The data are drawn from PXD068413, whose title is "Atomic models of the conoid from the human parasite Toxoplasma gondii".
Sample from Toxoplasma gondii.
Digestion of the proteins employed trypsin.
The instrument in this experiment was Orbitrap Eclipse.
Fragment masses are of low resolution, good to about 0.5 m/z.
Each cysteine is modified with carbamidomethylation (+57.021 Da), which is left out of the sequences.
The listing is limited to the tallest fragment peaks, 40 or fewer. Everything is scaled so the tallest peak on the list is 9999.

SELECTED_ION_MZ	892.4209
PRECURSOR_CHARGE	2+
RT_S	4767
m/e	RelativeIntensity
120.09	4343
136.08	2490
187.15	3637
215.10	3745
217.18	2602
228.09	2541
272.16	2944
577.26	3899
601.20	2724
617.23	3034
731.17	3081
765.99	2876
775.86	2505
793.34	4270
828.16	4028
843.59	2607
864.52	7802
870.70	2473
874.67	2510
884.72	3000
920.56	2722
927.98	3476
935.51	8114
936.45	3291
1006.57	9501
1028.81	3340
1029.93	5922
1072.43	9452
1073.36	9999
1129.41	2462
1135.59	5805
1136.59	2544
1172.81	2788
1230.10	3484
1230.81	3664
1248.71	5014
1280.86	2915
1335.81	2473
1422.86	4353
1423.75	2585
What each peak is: 577.26 (y5); 793.34 (y7 +TD); 864.52 (y8 +A); 935.51 (y9 +A); 1006.57 (y10 +A); 1135.59 (y11 +E); 1248.71 (y12 +L); 1335.81 (y13 +S); 1422.86 (y14 +S); 215.10 (b2 +TL); 920.56 (b9); 228.09 (y2-H2O); 187.15 (a2); 120.09 (imm. F); 936.45 (y9 isotope); 1136.59 (y11 isotope); 1423.75 (y14 isotope)
Likeliest peptide: TLFSSLEAAATDSDEAR
Est. probability: 0.99
Also possible: none
Mods: none
Chemical formula: C74H118N20O31
Calculated mass: 1782.8272 Da
Precursor mass error: +0.0 ppm
Intensity explained: 48%
Bond coverage: 10 of 16
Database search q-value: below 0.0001
Measured neutral mass: 1782.827 Da
Order taken from the database: T1-L2, T11-D12, S13-R17